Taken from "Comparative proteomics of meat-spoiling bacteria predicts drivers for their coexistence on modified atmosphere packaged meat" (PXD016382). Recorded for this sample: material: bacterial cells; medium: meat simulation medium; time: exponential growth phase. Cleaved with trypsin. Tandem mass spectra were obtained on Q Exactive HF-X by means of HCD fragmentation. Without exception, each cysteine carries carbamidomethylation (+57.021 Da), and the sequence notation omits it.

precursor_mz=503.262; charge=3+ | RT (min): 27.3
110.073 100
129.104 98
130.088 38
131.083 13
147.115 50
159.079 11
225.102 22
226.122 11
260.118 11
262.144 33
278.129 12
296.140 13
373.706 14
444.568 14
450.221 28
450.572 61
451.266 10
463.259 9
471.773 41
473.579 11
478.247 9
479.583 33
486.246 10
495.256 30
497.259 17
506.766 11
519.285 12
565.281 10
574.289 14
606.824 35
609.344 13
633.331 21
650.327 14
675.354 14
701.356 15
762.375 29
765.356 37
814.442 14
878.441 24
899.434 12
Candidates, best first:
  ASHSLLHENTGVDK (prob. 99%)
Modifications: none
Chemical formula: C63H102N20O23
Observed mass: 1506.764 Da
What each peak is: H immonium (110.073), y1-H2O (129.104), y1-NH3 (130.088), a2 (131.083), y1 (147.115), b2 (159.079), internal SH (225.102), y2 (262.144), b3-H2O (278.129), b3 (296.140), b7²⁺ (373.706), y8²⁺ (450.221), y12³⁺ (450.572), b5-H2O (478.247), y13³⁺ (479.583), b9-H2O²⁺ (486.246), b9²⁺ (495.256), precursor-H2O³⁺ (497.259), y9²⁺ (506.766), y5 (519.285), b11-H2O²⁺ (565.281), b11²⁺ (574.289), y11²⁺ (606.824), b6 (609.344), y6 (633.331), y12²⁺ (675.354), y7 (762.375), y8 (899.434)